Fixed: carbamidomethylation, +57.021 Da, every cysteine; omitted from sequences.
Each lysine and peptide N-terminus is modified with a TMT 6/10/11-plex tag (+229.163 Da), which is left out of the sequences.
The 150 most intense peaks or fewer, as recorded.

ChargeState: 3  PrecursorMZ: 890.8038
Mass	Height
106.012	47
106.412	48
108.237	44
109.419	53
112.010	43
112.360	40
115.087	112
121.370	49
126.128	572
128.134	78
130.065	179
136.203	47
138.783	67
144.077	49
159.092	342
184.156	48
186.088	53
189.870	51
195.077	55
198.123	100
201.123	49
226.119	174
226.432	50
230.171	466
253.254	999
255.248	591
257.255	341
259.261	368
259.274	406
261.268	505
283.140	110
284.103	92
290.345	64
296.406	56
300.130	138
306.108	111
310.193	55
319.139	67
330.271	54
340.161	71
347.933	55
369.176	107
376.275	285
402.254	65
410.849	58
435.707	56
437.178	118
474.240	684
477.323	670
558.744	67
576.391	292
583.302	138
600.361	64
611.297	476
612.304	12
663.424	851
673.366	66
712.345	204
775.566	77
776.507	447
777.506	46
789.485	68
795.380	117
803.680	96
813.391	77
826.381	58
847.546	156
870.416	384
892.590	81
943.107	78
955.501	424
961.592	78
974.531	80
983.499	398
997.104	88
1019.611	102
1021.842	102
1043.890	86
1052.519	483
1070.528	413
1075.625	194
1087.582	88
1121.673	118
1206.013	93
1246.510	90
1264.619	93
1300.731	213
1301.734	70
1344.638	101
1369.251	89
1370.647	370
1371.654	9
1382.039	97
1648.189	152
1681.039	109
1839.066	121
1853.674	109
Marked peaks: 126.13 is reporter ion, 128.13 is reporter ion, 159.09 is immonium W, 186.09 is QG internal, 198.12 is PQ-CO internal, 201.12 is LS internal, 226.12 is PQ internal, 230.17 is intact tag, 283.14 is PQG internal, 300.13 is GGNA internal, 340.16 is HTT internal, 376.28 is y1+, 435.71 is b6++, 474.24 is b2+, 477.32 is y2+, 576.39 is y3+, 583.30 is a3+, 611.30 is b3+, 612.30 is b3+ iso1, 663.42 is y4+, 712.35 is b4+, 776.51 is y5+, 777.51 is y5+ iso1, 795.38 is b5-H2O+, 813.39 is b5+, 847.55 is y6+, 870.42 is b6+, 955.50 is a7+, 961.59 is y7+, 983.50 is b7+, 1052.52 is b8-H2O+, 1070.53 is b8+, 1075.63 is y9+, 1300.73 is y11+, 1301.73 is y11+ iso1, 1370.65 is b10+, 1371.65 is b10+ iso1
Possible identities: {"EN(+0.98)HTTGLSWNPQGGNALSVTK": "confident, 98%"}
PTMs: deamidation on N2 | Elemental formula: C110[13C]8H186N30[15N]2O38 | Mass error: +3.0 ppm | From protein: Adenylyl cyclase-associated protein (MGAL_10B040903, A0A8B6D2D4) | Residues: 102-122 | Organism: Mytilus galloprovincialis | Precursor neutral mass: 2669.390 Da | Order not shown by the fragments: E1-N2, W9-N10, P11-Q12

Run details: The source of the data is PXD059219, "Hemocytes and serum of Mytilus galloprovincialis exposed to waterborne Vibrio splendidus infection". Material from Mytilus galloprovincialis was analysed. Hemolymph pools centrifuged into hemocytes and serum; urea/thiourea/CHAPS lysis, acetone precipitation, TCEP/IAA, trypsin digestion; TMT-10plex labelling (5 control, 5 infected), high-pH reversed-phase fractionation into 8 fractions; nanoLC-MS/MS on LTQ-Orbitrap Elite. The sample: run type: fraction series; material: hemocytes; tmt mix: 5 control and 5 Vibrio splendidus infected pools; fraction: high pH fraction 5. The enzyme used for digestion was trypsin. Instrument for these spectra: LTQ Orbitrap Elite.